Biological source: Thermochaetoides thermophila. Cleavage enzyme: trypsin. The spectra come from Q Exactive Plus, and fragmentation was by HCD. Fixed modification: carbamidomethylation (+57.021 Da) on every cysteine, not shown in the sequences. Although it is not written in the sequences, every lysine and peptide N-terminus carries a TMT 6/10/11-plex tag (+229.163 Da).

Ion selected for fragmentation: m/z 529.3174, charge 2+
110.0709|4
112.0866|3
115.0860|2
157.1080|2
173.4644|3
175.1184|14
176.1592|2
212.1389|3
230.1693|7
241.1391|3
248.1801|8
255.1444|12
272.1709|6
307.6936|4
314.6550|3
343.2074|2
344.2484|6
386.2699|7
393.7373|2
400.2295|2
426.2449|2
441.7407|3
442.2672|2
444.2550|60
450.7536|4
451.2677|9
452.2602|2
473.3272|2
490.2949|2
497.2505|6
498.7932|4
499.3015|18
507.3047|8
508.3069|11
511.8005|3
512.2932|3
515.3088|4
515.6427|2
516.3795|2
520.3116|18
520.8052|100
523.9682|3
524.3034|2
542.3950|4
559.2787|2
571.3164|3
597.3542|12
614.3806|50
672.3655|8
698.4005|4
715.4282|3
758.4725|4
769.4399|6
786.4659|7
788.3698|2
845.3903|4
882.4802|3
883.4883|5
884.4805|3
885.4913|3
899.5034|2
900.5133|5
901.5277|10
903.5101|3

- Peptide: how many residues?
  A total of 7 residues.

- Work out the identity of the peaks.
  175.1184 -> y1, 272.1709 -> y2, 343.2074 -> y3, 444.2550 -> y4, 559.2787 -> y5, 672.3655 -> y6, 386.2699 -> b1, 614.3806 -> b3, 715.4282 -> b4, 786.4659 -> b5, 393.7373 -> b5++, 442.2672 -> b6++, 157.1080 -> y1-H2O, 255.1444 -> y2-NH3, 426.2449 -> y4-H2O, 597.3542 -> b3-NH3, 698.4005 -> b4-NH3, 769.4399 -> b5-NH3, 758.4725 -> a5, 520.3116 -> precursor-H2O++, 520.8052 -> precursor-NH3++, 112.0866 -> imm(R-NH3), 230.1693 -> cleaved tag

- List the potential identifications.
  RLDTAPR - 0.99